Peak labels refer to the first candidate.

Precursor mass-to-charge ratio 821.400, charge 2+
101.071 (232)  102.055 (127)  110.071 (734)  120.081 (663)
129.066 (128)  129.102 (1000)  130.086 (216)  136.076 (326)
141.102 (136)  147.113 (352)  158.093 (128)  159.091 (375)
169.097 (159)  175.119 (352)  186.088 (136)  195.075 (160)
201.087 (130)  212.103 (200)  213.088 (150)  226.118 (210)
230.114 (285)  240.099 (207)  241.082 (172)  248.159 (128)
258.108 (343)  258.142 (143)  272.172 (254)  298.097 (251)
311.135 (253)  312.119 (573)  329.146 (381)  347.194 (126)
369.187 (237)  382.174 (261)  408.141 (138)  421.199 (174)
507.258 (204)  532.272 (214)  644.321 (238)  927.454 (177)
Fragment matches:
  147.11 y1
  248.16 y2
  507.26 y4
  644.32 y5
  927.45 y7
  258.11 b2
  329.15 b3
  129.10 y1-H2O
  130.09 y1-NH3
  240.10 b2-H2O
  241.08 b2-NH3
  311.14 b3-H2O
  312.12 b3-NH3
  382.17 b4-H2O
  101.07 a1
  230.11 a2
  141.10 int. PA-CO
  169.10 int. PA
  201.09 int. EA
  298.10 int. HC[Carbamidomethyl]
  421.20 int. PWH
  102.06 Imm-E
  110.07 Imm-H
  120.08 Imm-F
  159.09 Imm-W
Candidates: {"QEAAFPAPWHC[Carbamidomethyl]VTK": "99%"}
Elemental formula: C75H108N20O20S | Theoretical neutral mass: 1640.7769 Da | Matched intensity: 73% | Cleavages seen: 7 of 13

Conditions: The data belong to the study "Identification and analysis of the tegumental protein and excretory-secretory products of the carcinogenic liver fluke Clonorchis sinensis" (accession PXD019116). The study's record names Rattus norvegicus and Clonorchis sinensis. Cleaved with trypsin. What were the spectra measured on? LTQ Orbitrap Elite.